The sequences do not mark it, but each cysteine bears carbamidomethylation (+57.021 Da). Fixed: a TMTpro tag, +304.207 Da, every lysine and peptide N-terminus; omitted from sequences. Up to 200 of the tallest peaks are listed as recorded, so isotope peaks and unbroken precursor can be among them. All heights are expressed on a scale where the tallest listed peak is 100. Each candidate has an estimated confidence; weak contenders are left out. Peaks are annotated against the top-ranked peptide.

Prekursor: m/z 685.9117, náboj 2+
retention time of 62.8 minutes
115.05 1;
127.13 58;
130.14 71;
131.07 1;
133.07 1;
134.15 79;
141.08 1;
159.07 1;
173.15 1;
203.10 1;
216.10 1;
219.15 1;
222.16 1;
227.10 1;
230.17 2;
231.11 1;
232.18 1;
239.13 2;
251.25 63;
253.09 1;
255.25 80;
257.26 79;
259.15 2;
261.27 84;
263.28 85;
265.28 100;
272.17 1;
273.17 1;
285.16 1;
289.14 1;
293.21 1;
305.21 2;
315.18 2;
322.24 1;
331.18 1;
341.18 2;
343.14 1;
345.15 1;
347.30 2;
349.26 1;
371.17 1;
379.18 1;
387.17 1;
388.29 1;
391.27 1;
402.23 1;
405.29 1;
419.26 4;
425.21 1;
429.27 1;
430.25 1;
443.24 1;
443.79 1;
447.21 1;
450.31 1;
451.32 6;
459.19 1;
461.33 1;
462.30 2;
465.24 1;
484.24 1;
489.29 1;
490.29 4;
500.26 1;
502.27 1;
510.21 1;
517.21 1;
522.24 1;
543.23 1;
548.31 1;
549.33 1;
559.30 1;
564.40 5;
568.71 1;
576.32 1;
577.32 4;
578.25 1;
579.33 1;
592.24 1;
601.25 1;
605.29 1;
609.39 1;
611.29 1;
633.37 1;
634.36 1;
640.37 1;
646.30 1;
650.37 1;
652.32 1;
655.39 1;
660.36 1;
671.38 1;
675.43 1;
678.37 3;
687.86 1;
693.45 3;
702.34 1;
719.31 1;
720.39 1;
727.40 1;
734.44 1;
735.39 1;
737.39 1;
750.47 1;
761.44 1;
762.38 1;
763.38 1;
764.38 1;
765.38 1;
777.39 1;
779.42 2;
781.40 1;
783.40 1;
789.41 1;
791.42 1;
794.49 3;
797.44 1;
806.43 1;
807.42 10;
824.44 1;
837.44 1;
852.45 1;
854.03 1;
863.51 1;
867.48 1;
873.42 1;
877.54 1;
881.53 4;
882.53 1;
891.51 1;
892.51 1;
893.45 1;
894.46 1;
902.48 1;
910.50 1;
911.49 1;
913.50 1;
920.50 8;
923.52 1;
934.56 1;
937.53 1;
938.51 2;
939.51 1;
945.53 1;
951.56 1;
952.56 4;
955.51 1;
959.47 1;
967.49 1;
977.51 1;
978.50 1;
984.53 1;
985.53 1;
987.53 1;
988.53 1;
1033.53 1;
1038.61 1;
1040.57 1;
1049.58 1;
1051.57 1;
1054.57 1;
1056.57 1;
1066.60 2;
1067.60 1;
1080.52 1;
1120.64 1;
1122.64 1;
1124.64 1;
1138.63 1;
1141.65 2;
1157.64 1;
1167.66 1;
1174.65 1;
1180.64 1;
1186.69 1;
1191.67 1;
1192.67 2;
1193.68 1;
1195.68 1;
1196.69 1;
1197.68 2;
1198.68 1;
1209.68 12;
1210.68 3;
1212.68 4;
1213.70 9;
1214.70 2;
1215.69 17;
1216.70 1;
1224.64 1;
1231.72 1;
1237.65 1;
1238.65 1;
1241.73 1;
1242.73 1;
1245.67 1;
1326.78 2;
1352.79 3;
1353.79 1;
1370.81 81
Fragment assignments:
  127.13 tag reporter
  130.14 tag reporter
  134.15 tag reporter
  305.21 whole tag
  391.27 a1
  419.26 b1
  451.32 y1
  462.30 a2
  490.29 b2
  549.33 a3
  564.40 y2
  577.32 b3
  660.36 b4-H2O
  675.43 y3-H2O
  678.37 b4
  693.45 y3
  779.42 a5
  789.41 b5-H2O
  794.49 y4
  807.42 b5
  863.51 y5-H2O
  881.53 y5
  882.53 y5 iso1
  892.51 a6
  902.48 b6-H2O
  920.50 b6
  934.56 y6-H2O
  952.56 y6
  1370.81 precursor
Candidate: NASTELK [fairly confident, 90%]
Mods: only the fixed ones
Elemental formula: C47[13C]14H105N11[15N]4O19
Precursor error: +1.9 ppm
Bond coverage: 6 of 6
Order not shown by the fragments: none

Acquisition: This sample is of Cricetulus griseus origin. Digestion was done with trypsin. Note that the instrument was timsTOF Pro.